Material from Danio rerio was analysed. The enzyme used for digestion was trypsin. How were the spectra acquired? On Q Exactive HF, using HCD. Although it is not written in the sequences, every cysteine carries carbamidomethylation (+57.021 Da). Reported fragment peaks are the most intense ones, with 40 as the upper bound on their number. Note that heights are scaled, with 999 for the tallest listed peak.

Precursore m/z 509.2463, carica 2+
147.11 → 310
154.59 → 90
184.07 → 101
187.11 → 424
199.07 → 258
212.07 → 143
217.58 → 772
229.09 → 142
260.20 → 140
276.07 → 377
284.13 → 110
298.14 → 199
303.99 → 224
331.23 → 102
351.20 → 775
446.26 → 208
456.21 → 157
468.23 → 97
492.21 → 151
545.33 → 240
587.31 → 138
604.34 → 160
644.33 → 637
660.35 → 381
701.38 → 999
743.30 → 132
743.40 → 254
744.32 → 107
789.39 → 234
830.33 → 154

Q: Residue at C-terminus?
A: K (lysine).

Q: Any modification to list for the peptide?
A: Modifications to report: none.

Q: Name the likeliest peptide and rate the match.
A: NNEDVDAIK [99%]

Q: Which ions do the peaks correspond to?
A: y1 147.11 | b2-NH3 212.07 | b2 229.09 | y2 260.20 | y3 331.23 | y4 446.26 | y5 545.33 | y6 660.35 | y7 789.39

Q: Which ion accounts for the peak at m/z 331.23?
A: m/z 331.23 is due to y3, that is, the last 3 residues (AIK), charge 1+.

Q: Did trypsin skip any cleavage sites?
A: No.

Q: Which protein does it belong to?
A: Translocon-associated protein subunit delta (ssr4, Q6IQ57), residues 116 to 124.

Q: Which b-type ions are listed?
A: b2.